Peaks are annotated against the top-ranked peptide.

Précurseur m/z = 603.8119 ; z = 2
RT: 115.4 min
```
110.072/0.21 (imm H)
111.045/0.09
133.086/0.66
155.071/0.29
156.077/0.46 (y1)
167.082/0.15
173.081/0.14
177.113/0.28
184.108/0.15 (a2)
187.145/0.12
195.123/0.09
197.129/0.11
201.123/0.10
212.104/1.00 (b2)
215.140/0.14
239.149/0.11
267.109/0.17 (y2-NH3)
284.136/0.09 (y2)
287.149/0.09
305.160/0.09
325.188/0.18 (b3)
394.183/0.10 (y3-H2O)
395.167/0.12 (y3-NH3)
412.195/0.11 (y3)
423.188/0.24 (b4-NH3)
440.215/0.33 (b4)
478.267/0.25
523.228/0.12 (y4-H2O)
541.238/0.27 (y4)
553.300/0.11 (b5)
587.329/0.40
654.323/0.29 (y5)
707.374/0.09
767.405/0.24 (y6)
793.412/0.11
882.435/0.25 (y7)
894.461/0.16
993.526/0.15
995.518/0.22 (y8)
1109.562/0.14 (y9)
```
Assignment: PNLDLLEQQH
How sure: confident, 99%
Chemical formula: C52H83N15O18; Theoretical neutral mass: 1205.6041 Da; Error: +4.3 ppm; Explained intensity: 57%; Backbone bonds with an ion: 9 of 9; Organism: Homo sapiens; Neutral mass: 1205.609 Da; Order not shown by the fragments: none

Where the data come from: The sample was obtained from Homo sapiens. Conditions of this sample: material: colorectal tissue, microdissected cells (FFPE); clinical group: adenoma. Which fragmentation method? HCD.